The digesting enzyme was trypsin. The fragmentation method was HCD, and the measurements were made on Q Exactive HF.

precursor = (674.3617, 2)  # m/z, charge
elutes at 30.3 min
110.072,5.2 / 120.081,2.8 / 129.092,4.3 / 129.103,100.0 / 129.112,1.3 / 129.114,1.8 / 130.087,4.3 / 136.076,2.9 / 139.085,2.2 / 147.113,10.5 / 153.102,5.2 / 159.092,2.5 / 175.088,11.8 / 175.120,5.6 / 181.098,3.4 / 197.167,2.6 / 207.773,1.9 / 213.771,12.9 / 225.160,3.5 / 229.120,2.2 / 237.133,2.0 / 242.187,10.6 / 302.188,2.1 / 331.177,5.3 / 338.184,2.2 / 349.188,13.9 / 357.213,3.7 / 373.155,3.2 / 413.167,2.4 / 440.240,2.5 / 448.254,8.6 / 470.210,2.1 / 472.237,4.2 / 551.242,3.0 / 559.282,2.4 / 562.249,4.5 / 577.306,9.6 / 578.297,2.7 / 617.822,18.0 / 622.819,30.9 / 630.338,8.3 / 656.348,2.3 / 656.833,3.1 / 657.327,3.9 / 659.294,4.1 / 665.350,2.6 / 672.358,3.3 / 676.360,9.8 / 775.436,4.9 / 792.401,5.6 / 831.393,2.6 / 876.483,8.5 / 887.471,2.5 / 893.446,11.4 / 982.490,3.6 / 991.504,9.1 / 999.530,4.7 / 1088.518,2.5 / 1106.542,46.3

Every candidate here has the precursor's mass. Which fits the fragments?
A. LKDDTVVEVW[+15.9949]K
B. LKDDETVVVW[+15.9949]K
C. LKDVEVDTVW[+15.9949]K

Answer: A

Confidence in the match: high, 90%
Annotation: 129.103 [y1-18]; 1106.542 [y9]; 617.822 [y10(2+)]; 349.188 [y2]; 242.187 [b2]; 147.113 [y1]; 676.360 [y5]; 577.306 [y4]; 991.504 [y8]; 448.254 [y3]; 876.483 [y7]; 331.177 [y2-18]; 775.436 [y6]; 999.530 [b9]; 130.087 [y1-17]; 472.237 [b4]; 357.213 [b3]; 225.160 [b2-17]; 672.358 [b6]; 665.350 [precursor-18(2+)]; 1088.518 [y9-18]; 159.092 [W immonium]; 559.282 [y4-18]; 229.120 [internal VE]